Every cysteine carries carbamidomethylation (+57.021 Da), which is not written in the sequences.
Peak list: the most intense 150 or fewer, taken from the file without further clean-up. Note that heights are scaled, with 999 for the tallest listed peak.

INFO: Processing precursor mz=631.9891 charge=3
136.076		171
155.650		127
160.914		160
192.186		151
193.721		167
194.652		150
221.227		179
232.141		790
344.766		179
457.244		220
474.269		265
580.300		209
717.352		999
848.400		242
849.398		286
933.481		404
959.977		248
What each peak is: 136.076 (immonium Y); 232.141 (y2); 457.244 (y4-NH3); 474.269 (y4); 717.352 (y6); 848.400 (y7); 933.481 (b8)
Suggested sequence: MPSLIIYDIMNELEGR, strong, 90%
Error: +4.1 ppm; Backbone bonds with an ion: 5 of 15; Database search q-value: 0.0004; Order taken from the database: M1-D8, N11-E12, L13-E14, G15-R16

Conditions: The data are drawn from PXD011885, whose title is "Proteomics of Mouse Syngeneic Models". Organism(s): Mus musculus. Sample conditions: strain: F9; tumor type: teratocarcinoma; extract: membrane-enriched fraction. Proteins were cut into peptides with trypsin. Acquired on Q Exactive with HCD.